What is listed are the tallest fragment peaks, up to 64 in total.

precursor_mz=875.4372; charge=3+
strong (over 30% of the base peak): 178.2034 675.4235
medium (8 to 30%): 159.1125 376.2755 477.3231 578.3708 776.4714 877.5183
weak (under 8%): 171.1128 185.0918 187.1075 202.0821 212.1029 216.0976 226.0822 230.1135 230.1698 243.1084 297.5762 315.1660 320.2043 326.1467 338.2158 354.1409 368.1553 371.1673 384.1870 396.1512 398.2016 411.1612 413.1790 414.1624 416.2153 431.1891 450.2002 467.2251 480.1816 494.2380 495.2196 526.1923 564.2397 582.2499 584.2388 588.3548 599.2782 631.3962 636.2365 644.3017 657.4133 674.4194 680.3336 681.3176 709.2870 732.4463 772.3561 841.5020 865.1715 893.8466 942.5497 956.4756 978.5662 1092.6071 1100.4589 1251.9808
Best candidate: SVQTNSVQNQGSSSQNTTTPTTK(tmt) [almost certain]
Monoisotopic mass: 2623.2888 Da
Error: +0.4 ppm
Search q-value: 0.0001
Taxon: Mus musculus
Residues whose order the peaks leave open: S1-V2, N5-Q15
Fragment annotation: 675.4235 y4 | 776.4714 y5 | 877.5183 y6 | 477.3231 y2 | 578.3708 y3 | 376.2755 y1 | 159.1125 a2 | 338.2158 y4²⁺ | 978.5662 y7 | 243.1084 QN internal | 315.1660 b3 | 1092.6071 y8 | 187.1075 b2 | 230.1135 QT internal | 216.0976 TN internal | 230.1698 intact tag | 212.1029 QT-H2O internal | 599.2782 b6-H2O | 657.4133 y4-H2O | 431.1891 QTNS internal | 398.2016 b4-H2O | 416.2153 b4 | 371.1673 QNQ internal | 202.0821 NS internal

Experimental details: Material from Mus musculus was analysed. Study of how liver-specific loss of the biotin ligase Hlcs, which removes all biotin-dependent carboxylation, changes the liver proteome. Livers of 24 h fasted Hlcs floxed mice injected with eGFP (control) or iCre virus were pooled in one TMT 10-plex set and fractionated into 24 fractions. Sample details: run type: fraction series; material: liver; genotype: Hlcs floxed; time: 24 h fasted; tmt mix: eGFP-injected control and iCre-injected Hlcs liver knockout; fraction: 4. Proteins were proteolysed with trypsin. The peptide ions were fragmented by HCD; the mass spectrometer was Orbitrap Fusion Lumos.